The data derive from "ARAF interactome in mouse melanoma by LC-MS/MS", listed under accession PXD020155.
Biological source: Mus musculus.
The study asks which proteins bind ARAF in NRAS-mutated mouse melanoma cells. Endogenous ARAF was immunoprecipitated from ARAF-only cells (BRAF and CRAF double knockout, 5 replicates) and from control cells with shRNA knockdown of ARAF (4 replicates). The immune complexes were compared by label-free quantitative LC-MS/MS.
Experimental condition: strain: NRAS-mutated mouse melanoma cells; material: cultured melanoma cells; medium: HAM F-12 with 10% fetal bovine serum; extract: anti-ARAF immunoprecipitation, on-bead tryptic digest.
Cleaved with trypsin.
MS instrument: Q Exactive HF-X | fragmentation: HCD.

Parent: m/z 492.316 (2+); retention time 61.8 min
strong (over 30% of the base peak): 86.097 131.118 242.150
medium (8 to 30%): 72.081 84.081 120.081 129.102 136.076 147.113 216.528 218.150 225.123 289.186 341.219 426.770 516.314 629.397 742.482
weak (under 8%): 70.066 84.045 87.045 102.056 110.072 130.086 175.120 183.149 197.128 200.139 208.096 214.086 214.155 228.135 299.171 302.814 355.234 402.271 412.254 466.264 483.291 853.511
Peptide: LQILNLAAK
ID confidence: 0.99
Alternatives: none
Elemental formula: C45H82N12O12
Explained intensity: 67%
Bond coverage: 7 of 8
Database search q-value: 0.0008
Protein: AP-3 complex subunit beta-1 (Ap3b1, Q9Z1T1)
Protein positions: 535-543
Taxon: Mus musculus
Matched peaks:
84.05: imm(Q-NH3)
84.08: imm(K-NH3)
86.10: imm(L/I)
129.10: y1-H2O+
130.09: y1-NH3+
147.11: y1+
200.14: y2-H2O+
214.16: a2+
218.15: y2+
225.12: b2-NH3+
228.14: LN internal
242.15: b2+
289.19: y3+
299.17: NLA internal
341.22: ILN internal
355.23: b3+
402.27: y4+
412.25: LNLA internal
516.31: y5+
629.40: y6+
742.48: y7+
853.51: y8-NH3+